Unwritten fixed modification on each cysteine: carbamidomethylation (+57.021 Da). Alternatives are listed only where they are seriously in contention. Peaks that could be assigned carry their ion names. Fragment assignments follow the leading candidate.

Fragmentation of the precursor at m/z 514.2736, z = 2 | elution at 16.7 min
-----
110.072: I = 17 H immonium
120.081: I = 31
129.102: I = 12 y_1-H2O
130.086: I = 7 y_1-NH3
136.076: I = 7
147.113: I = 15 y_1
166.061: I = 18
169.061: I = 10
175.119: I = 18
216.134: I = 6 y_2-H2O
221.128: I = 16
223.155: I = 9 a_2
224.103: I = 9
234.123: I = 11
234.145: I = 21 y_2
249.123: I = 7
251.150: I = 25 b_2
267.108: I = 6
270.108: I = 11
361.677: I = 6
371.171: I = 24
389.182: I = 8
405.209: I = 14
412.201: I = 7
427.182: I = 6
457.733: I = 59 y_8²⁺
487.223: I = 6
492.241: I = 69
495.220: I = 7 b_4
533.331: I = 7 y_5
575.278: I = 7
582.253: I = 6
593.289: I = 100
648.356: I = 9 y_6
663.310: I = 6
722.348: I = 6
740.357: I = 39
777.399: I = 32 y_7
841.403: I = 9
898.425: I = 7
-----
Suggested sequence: IHEDLSVSK
Reliability: 0.99
Calculated monoisotopic mass: 1026.5346 Da
Backbone bonds with an ion: 6 of 8
Order not fixed by the main ion series: L5-V7
Likely co-fragmented peptide: EGTFTSTER (2+), giving 175.119 y_1, 405.209 y_3, 492.241 y_4, 593.289 y_5, 740.357 y_6, 841.403 y_7, 898.425 y_8

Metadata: The analysed material came from Moorella thermoacetica ATCC 39073. The sample: strain: ATCC 39073. The proteins underwent trypsin digestion. The instrument in this experiment was Orbitrap Fusion Lumos; ions were fragmented by HCD.